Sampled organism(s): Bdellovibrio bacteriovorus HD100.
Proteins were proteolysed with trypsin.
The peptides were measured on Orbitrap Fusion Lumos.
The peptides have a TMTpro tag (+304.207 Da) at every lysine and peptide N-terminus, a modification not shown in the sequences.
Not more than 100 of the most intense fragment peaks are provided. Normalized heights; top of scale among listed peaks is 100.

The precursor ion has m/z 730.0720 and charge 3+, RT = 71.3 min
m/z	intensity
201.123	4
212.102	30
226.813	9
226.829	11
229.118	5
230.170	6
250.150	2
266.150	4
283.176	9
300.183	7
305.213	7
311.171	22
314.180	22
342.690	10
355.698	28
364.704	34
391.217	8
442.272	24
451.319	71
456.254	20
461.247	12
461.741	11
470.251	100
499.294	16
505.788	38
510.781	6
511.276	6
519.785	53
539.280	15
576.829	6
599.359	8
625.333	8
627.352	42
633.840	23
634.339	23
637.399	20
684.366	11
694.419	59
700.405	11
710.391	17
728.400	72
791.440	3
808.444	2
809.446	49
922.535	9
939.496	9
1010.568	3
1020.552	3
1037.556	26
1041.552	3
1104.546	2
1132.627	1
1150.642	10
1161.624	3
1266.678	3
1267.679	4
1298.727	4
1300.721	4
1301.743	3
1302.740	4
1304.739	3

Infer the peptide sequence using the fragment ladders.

The neutral mass calculated from the precursor m/z 730.0720 and charge 3+ is 2187.194 Da.

y series | from C-terminus | start H2O + H+ (19.018):
y1 451.319: +432.301 = K(+304.21)
y2 637.399: +186.080 = W
y3 694.419: +57.020 = G
y4 809.446: +115.027 = D
y5 922.535: +113.089 = L/I
y6 1037.556: +115.021 = D
y7 1150.642: +113.086 = L/I
From the end of the y ladder to the whole peptide (MH+): 1037.56 = unidentified residues

b series, read from the N-terminus, starting from a proton (1.007):
b1 442.272: +441.265 = H with the terminal +304.21
b2 499.294: +57.022 = G
b3 627.352: +128.058 = Q
b4 728.400: +101.048 = T
b6 939.496: +211.096 = a gap that may be N + P (this step gives no order)
b ion 1266.678: +327.182 = unidentified residues

Joining the ladders at b 939.496 and y 1150.642: 99.07 = V

Reading, N- to C-terminus: HGQT(211.096 Da)VLDLDGWK (unresolved stretches are given as masses). I and L are not distinguished.

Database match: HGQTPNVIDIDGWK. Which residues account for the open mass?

211.096 Da is PN, whose residues add up to 211.096.
The whole peptide comes to 2187.193 Da, against 2187.194 measured.

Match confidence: 99%
Peak labels: 201.12 is ID-CO internal; 212.10 is PN internal; 229.12 is ID internal; 250.15 is b2 2+; 305.21 is tag ion; 311.17 is PNV internal; 314.18 is b3 2+; 355.70 is b4-H2O 2+; 364.70 is b4 2+; 442.27 is b1; 451.32 is y1; 461.25 is b6-H2O 2+; 461.74 is b6-NH3 2+; 470.25 is b6 2+; 499.29 is b2; 510.78 is b7-H2O 2+; 511.28 is b7-NH3 2+; 519.79 is b7 2+; 539.28 is PNVID internal; 599.36 is a3; 625.33 is b9-NH3 2+; 627.35 is b3; 633.84 is b9 2+; 634.34 is b9 2+ 13C; 637.40 is y2; 694.42 is y3; 700.41 is a4; 710.39 is b4-H2O; 728.40 is b4; 791.44 is y4-H2O; 809.45 is y4; 922.54 is y5; 939.50 is b6; 1020.55 is b7-H2O; 1037.56 is y6; 1132.63 is y7-H2O; 1150.64 is y7; 1266.68 is b9; 1267.68 is b9 13C